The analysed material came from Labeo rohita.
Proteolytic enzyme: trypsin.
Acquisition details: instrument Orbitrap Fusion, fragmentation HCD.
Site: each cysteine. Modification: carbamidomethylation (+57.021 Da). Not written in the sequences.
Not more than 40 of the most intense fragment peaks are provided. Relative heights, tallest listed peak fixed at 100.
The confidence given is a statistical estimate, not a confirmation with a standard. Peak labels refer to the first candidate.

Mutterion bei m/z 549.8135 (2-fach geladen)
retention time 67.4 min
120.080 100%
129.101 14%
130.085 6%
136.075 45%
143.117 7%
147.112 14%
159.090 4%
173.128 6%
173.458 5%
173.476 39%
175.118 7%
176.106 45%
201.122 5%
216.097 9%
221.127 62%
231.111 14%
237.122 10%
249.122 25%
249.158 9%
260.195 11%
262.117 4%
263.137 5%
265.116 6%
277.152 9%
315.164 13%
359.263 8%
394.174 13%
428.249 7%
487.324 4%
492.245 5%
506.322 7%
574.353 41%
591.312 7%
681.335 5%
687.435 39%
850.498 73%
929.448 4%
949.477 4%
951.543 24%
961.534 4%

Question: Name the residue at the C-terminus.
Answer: Lysine, written K.

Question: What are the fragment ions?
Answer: 120.080 imm. F; 129.101 y1-H2O; 130.085 y1-NH3; 136.075 imm. Y; 147.112 y1; 173.128 internal LS-CO; 201.122 internal LS; 216.097 internal SQ; 221.127 a2; 231.111 b2-H2O; 237.122 internal TY-CO; 249.122 b2; 249.158 internal YL-CO; 260.195 y2; 265.116 internal TY; 277.152 internal YL; 315.164 internal SQV; 359.263 y3; 394.174 b3-H2O; 428.249 internal LSQV; 487.324 y4; 492.245 internal YLSQ; 574.353 y5; 687.435 y6; 850.498 y7; 951.543 y8

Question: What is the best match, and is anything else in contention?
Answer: FTYLSQVLK - 99%

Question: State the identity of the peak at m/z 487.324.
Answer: Ion: y4. m/z: 487.324. Corresponds to the last 4 residues (QVLK), charge 1+.

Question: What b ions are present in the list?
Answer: b2.